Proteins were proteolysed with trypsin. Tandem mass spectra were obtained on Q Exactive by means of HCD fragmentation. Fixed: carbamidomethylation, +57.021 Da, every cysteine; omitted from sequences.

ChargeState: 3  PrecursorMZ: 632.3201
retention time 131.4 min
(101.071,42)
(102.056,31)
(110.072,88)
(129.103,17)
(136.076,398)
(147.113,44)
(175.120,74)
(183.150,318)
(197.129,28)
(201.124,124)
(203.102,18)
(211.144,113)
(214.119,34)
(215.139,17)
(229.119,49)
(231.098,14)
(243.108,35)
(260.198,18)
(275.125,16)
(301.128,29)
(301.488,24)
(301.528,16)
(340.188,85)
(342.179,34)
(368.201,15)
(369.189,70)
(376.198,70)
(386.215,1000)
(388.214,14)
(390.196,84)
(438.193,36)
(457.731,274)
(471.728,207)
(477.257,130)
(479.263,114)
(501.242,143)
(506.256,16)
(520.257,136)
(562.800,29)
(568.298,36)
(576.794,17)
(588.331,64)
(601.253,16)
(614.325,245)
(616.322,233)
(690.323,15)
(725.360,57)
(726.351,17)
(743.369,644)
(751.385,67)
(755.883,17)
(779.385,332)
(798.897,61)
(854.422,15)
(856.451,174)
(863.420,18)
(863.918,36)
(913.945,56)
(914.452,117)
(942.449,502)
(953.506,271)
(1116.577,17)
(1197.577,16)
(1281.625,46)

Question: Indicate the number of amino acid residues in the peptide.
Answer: 15 amino acid residues.

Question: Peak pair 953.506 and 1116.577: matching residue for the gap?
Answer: The two peaks differ by 163.071; this matches tyrosine (Y), residue mass 163.063.

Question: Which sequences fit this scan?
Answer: DLLHHYYPIEIDPNR
Reliability: high, 99%

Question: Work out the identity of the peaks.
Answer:
immonium E	102.056
immonium H	110.072
immonium Y	136.076
y1	175.120
PI-28 internal	183.150
a2	201.124
PI internal	211.144
b2	229.119
HH internal	275.125
HY internal	301.128
PIE internal	340.188
y3-17	369.189
y3	386.215
b6^2	390.196
HHY internal	438.193
b7^2	471.728
y8^2	477.257
b4	479.263
y4	501.242
b8^2	520.257
PIEID internal	568.298
b9^2	576.794
a5	588.331
HHYY internal	601.253
y5	614.325
b5	616.322
y6-18	725.360
y6-17	726.351
y6	743.369
a6	751.385
b6	779.385
y7	856.451
a7	914.452
b7	942.449
y8	953.506
y9	1116.577
b10	1281.625